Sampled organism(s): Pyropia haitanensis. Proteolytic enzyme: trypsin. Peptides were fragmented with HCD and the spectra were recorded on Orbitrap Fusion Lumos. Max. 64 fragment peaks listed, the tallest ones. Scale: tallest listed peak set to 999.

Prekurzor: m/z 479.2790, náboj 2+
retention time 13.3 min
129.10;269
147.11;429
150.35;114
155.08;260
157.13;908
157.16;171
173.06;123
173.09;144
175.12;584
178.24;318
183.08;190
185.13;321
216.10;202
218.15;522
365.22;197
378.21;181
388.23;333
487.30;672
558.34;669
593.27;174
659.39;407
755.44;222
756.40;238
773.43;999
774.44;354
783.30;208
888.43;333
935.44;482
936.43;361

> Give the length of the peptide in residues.
Number of residues: 9.

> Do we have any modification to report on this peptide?
None to report.

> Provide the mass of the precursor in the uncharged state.
956.543 Da [(m/z − 1.00728) × 2].

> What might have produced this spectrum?
ALNTAVVNR
Confidence: 99%

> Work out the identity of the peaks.
773.43 [y7], 157.13 [a2], 487.30 [y4], 558.34 [y5], 175.12 [y1], 659.39 [y6], 388.23 [y3], 185.13 [b2], 155.08 [TA-H2O internal], 756.40 [y7-NH3], 216.10 [NT internal], 378.21 [y7-H2O^2+], 173.09 [TA internal]

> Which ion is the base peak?
The annotation at m/z 773.43 is y7, which stands for the last 7 residues (NTAVVNR), charge 1+.

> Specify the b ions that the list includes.
b2.

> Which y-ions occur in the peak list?
y1, y3, y4, y5, y6 and y7.